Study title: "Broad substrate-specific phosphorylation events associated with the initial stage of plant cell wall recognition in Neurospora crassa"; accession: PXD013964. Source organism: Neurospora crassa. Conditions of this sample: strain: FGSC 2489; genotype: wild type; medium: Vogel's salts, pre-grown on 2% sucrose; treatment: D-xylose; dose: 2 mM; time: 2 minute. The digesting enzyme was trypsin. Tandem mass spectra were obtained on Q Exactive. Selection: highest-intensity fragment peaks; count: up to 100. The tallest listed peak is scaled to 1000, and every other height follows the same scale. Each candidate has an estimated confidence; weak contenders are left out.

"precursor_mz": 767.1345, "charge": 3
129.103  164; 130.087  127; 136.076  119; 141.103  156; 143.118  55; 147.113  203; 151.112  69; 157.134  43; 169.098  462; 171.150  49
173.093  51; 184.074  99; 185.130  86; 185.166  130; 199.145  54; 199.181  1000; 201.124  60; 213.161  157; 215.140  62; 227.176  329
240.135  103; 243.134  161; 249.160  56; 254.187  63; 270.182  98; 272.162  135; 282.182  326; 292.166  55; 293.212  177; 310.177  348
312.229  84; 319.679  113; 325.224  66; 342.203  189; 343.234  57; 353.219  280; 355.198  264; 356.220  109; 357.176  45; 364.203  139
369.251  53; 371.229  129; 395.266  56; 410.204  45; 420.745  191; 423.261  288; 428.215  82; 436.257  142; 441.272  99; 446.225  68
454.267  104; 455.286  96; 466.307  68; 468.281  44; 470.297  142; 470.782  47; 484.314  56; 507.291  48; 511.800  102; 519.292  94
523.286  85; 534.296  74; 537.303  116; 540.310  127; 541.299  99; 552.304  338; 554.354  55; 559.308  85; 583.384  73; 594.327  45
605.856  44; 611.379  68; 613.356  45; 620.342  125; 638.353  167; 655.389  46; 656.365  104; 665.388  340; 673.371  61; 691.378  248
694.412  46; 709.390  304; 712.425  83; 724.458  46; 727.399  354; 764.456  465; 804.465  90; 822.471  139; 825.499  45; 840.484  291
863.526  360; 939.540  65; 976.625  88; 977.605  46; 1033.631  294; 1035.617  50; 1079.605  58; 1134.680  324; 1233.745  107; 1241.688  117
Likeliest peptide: IIPAIATTTALVTGLVVLELYK
Confidence in the match: almost certain, 99%
Competing matches: none close
Formula: C109H187N23O30 | Intensity explained: 48% | Backbone bonds with an ion: 12 of 21 | Protein's organism: Neurospora crassa | Precursor neutral mass: 2298.382 Da
Interpreted peaks: a2 (199.18), y6 (764.46), y7 (863.53), y2 (310.18), y5 (665.39), y4 (552.30), b2 (227.18), IPA internal (282.18), y10 (1134.68), y9 (1033.63), y3 (423.26), PAIA internal (353.22), y1 (147.11), VLE internal (342.20), y1-H2O (129.10), TGL internal (272.16), LVTG internal (371.23), y1-NH3 (130.09), immonium Y (136.08), LEL internal (356.22), y11 (1233.75), PAIAT internal (454.27), VVLE internal (441.27), GLV internal (270.18), VLEL internal (455.29), LVV internal (312.23), y4-H2O (534.30), b4 (395.27), y2-H2O (292.17), GLVV internal (369.25)